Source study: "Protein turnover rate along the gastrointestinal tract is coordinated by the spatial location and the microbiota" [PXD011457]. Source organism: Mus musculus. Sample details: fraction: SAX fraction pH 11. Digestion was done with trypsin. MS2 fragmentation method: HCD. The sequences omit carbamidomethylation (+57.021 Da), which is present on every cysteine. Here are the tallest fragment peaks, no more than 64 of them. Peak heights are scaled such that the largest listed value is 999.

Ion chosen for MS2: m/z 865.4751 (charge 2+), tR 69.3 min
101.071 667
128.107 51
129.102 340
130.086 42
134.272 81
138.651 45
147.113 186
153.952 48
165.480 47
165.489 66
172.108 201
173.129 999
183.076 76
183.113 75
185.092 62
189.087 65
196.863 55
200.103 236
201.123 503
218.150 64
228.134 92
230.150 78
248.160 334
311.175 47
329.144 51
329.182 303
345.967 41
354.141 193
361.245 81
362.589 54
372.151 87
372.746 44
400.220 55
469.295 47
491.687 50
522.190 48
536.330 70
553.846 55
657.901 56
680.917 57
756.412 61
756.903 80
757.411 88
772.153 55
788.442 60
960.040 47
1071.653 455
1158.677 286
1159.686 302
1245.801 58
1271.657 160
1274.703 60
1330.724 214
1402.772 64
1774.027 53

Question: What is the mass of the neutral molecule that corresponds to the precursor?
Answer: Computed: 1728.936 Da. Method: (m/z − 1.00728) × 2.

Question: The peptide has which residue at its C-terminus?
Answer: It is lysine (K).

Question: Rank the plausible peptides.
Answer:
* TVQAGDSPSAVRSILTK, probability 99%

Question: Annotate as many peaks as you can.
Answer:
101.071  Q immonium
129.102  y1-H2O
130.086  y1-NH3
147.113  y1
172.108  int. QA-CO
173.129  a2
183.113  b2-H2O
185.092  int. SP
200.103  int. QA
201.123  b2
228.134  int. VQ
230.150  y2-H2O
248.160  y2
311.175  b3-H2O
329.182  b3
361.245  y3
372.151  int. QAGD
400.220  b4
536.330  y10^2+
756.412  y15-H2O^2+
756.903  y15-NH3^2+
757.411  y15-NH3^2+ iso1
1071.653  y10
1158.677  y11
1159.686  y11 iso1
1330.724  y13

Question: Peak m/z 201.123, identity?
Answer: m/z 201.123, ion b2, the first 2 residues (TV), charge 1+.

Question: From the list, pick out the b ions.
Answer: b2, b3 and b4.

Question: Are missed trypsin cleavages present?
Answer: 1 skipped, after R12.